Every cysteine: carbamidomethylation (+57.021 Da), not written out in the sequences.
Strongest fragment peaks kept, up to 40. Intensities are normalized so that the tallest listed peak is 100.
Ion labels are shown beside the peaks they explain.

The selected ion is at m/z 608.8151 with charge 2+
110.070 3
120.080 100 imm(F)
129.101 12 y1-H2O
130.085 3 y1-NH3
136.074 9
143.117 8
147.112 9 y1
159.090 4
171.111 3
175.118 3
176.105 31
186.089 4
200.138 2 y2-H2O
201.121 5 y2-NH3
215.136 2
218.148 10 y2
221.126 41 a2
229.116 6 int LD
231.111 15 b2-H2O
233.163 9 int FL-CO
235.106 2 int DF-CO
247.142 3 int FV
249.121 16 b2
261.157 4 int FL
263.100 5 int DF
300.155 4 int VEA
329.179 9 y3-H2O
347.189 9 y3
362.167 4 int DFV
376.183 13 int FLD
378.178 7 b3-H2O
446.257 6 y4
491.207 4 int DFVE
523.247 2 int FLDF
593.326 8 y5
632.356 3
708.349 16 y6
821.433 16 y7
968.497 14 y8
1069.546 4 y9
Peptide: FTFLDFVEAK 0.99
Modified residues: none; Monoisotopic mass: 1215.6176 Da; Explained intensity: 84%; Cleavages seen: 9 of 9; Observed mass: 1215.616 Da

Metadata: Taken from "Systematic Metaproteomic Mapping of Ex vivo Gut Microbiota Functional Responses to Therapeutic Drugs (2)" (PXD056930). Experimental condition: organism: human gut metagenome; material: feces (ex vivo cultured gut microbiota). Protein digestion was performed with trypsin. The instrument in this experiment was Orbitrap Exploris 480; ions were fragmented by HCD.